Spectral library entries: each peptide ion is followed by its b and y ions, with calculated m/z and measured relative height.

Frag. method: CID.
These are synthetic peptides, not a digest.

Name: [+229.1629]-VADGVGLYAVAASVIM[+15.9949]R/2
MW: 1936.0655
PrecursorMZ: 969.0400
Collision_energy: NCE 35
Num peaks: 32
329.239 100 b1
400.276 100 b2
435.238 10 y3
515.303 999 b3
534.307 10 y4
572.324 120 b4
605.337 10 y11^2
621.339 40 y5
671.393 230 b5
692.376 50 y6
728.414 140 b6
763.413 120 y7
769.406 10 y15^2
804.924 20 y16^2
841.498 260 b7
862.482 360 y8
933.519 110 y9
1004.561 170 b8
1075.599 130 b9
1096.582 100 y10
1174.667 160 b10
1209.666 30 y11
1245.704 100 b11
1266.688 180 y12
1316.741 70 b12
1365.756 30 y13
1403.773 40 b13
1422.777 450 y14
1537.804 50 y15
1608.841 100 y16
1615.926 30 b15
1762.961 20 b16

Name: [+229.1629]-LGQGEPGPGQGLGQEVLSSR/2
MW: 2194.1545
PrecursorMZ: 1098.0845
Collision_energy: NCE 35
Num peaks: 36
343.254 40 b1
349.183 20 y3
400.276 40 b2
462.267 40 y4
528.334 120 b3
561.336 80 y5
585.356 120 b4
664.352 10 y13^2
690.378 30 y6
714.398 699 b5
741.389 50 y15^2
811.451 40 b6
818.437 30 y7
868.473 110 b7
875.458 130 y8
926.961 10 y19^2
965.525 10 b8
988.542 40 y9
1022.547 40 b9
1045.564 170 y10
1150.605 110 b10
1173.622 40 y11
1207.627 40 b11
1230.644 30 y12
1320.711 90 b12
1327.696 140 y13
1377.732 20 b13
1384.718 60 y14
1481.771 999 y15
1505.791 30 b14
1610.813 20 y16
1634.834 60 b15
1667.835 80 y17
1733.902 40 b16
1846.986 30 b17
1852.915 90 y19

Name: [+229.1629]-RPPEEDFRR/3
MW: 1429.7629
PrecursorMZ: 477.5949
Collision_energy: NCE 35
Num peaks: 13
175.119 250 y1
239.648 295 y3^2
355.213 204 b4^2
361.683 23 y5^2
386.271 68 b1
419.735 568 b5^2
426.204 386 y6^2
477.248 23 b6^2
550.782 45 b7^2
593.315 45 y4
628.833 999 b8^2
709.419 23 b4
953.489 68 b6

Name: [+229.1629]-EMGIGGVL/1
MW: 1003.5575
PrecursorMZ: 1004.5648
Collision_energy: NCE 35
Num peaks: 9
359.213 130 b1
490.253 200 b2
515.319 20 y6
547.275 450 b3
646.359 40 y7
660.359 470 b4
717.380 310 b5
774.402 739 b6
873.470 999 b7

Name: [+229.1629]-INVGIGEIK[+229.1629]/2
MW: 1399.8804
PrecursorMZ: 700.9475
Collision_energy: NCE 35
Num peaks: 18
343.254 470 b1
376.276 519 y1
457.297 609 b2
472.803 10 y7^2
489.360 899 y2
529.824 80 y8^2
556.366 589 b3
613.387 440 b4
618.402 180 y3
675.424 849 y4
726.471 559 b5
783.493 180 b6
788.508 170 y5
845.529 999 y6
912.535 659 b7
944.598 330 y7
1025.619 320 b8
1058.641 809 y8

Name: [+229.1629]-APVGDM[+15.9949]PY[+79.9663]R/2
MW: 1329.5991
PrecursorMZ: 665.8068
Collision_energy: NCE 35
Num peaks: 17
301.207 999 b1
331.622 10 y4^2
398.260 60 b2
417.646 10 y6^2
418.149 20 y2
467.180 20 y7^2
497.328 310 b3
515.201 310 y3
515.707 120 y8^2
554.350 170 b4
669.377 909 b5
777.264 40 y5
816.412 330 b6
834.285 180 y6
933.354 30 y7
1030.406 859 y8
1156.495 130 b8

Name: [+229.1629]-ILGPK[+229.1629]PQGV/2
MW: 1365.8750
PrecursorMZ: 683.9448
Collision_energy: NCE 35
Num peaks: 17
343.254 689 b1
400.219 170 y4
427.768 20 y6^2
456.338 649 b2
484.339 799 b5^2
512.821 200 y8^2
513.360 470 b3
532.865 20 b6^2
596.895 729 b7^2
610.413 10 b4
625.405 400 b8^2
757.477 50 y5
854.530 470 y6
911.551 999 y7
967.670 330 b5
1024.635 959 y8
1192.782 40 b7

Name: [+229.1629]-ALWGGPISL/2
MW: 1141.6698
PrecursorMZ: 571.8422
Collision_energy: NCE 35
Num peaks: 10
219.134 413 y2
414.291 138 b2
429.271 138 y4
486.292 103 y5
543.314 310 y6
600.371 241 b3
657.392 103 b4
714.414 276 b5
729.393 103 y7
924.550 999 b7

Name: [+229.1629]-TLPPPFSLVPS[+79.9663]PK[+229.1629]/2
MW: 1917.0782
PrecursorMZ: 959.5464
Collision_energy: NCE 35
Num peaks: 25
331.218 60 b1
376.276 120 y1
444.302 300 b2
473.328 629 y2
541.355 30 b3
638.407 40 b4
640.327 190 y3
640.846 10 y9^2
689.373 380 y10^2
735.460 10 b5
737.380 470 y4
737.899 300 y11^2
794.441 40 y12^2
836.448 60 y5
882.529 60 b6
969.561 20 b7
1036.564 20 y7
1082.645 110 b8
1181.713 999 b9
1183.633 50 y8
1280.685 20 y9
1377.738 180 y10
1445.764 20 b11
1474.791 210 y11
1542.817 10 b12

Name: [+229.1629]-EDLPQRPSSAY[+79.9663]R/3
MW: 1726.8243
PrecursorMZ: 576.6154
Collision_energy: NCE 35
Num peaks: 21
175.119 20 y1
359.213 50 b1
380.655 20 y6^2
418.149 20 y2
458.705 40 y7^2
474.240 819 b2
484.772 210 b6^2
489.186 30 y3
522.735 80 y8^2
533.298 40 b7^2
587.324 190 b3
620.330 60 b9^2
627.803 999 y10^2
655.849 80 b10^2
663.250 50 y5
684.377 10 b4
685.317 20 y11^2
760.303 310 y6
777.364 90 b11^2
812.435 40 b5
916.404 10 y7

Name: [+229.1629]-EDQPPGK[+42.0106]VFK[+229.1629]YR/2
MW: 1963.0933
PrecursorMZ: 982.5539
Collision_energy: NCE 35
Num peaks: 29
338.182 20 y2
359.213 100 b1
474.240 999 b2
584.856 30 y7^2
602.298 500 b3
633.382 120 y8^2
635.337 20 b9^2
681.908 350 y9^2
695.440 50 y3
699.351 110 b4
745.938 440 y10^2
796.404 20 b5
803.451 180 y11^2
813.966 110 b10^2
842.509 120 y4
853.425 140 b6
895.498 100 b11^2
941.577 210 y5
1023.531 50 b7
1111.682 50 y6
1122.599 60 b8
1168.704 70 y7
1265.757 330 y8
1269.668 30 b9
1362.810 899 y9
1490.868 599 y10
1605.895 100 y11
1626.926 20 b10
1789.989 60 b11

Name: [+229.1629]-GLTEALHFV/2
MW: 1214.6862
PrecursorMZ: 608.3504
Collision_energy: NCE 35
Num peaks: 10
265.155 20 y2
402.214 70 y3
476.277 999 b7^2
549.811 330 b8^2
586.335 30 y5
630.366 50 b4
701.403 80 b5
814.487 420 b6
816.425 50 y7
951.546 40 b7